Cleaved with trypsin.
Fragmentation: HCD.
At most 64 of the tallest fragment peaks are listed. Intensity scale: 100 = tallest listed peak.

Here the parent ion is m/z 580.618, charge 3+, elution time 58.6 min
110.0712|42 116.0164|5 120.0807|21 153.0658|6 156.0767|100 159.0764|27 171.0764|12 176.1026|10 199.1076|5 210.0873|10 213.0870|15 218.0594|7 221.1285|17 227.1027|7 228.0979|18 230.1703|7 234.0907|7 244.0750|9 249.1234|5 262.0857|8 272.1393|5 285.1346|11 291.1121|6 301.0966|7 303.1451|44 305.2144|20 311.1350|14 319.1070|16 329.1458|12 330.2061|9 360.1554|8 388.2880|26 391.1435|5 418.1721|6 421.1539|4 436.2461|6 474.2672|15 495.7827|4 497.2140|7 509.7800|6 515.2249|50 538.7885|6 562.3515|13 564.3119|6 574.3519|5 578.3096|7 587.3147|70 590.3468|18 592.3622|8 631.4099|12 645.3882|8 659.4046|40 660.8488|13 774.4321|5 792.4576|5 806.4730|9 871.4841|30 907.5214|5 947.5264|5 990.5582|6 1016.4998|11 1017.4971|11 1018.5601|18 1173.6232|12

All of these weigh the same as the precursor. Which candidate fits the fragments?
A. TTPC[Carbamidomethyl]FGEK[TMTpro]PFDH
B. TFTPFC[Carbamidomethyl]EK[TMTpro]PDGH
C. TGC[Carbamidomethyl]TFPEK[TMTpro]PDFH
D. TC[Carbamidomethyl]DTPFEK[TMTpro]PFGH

Selected: C, TGC[Carbamidomethyl]TFPEK[TMTpro]PDFH. Looking at matched b and y ions, we get 6 for A, 2 for B, 12 for C and 4 for D.

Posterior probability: 99%
Peaks accounted for: y1 (156.0767), y7²⁺ (587.3147), y4 (515.2249), y2 (303.1451), imm. H (110.0712), internal PEK[TMTpro] (659.4046), internal PEK[TMTpro]PD (871.4841), b2 (159.0764), imm. F (120.0807), cleaved tag (305.2144), internal TF-CO (221.1285), b3 (319.1070), y5²⁺ (474.2672), internal PD (213.0870), internal EK[TMTpro] (562.3515), y8²⁺ (660.8488), y7 (1173.6232), y2-H2O (285.1346), internal FPEK[TMTpro] (806.4730), internal C[Carbamidomethyl]T-H2O (244.0750), internal K[TMTpro]PD (645.3882), internal C[Carbamidomethyl]T (262.0857), internal PDF (360.1554), y7-H2O²⁺ (578.3096), internal C[Carbamidomethyl]T-CO (234.0907), b3-H2O (301.0966), internal PE (227.1027), y4-H2O (497.2140), internal GC[Carbamidomethyl] (218.0594), a3 (291.1121), y6²⁺ (538.7885), y3 (418.1721), internal PE-CO (199.1076), internal TF (249.1234), internal EK[TMTpro]PD (774.4321), internal K[TMTpro]PDF (792.4576), y5 (947.5264)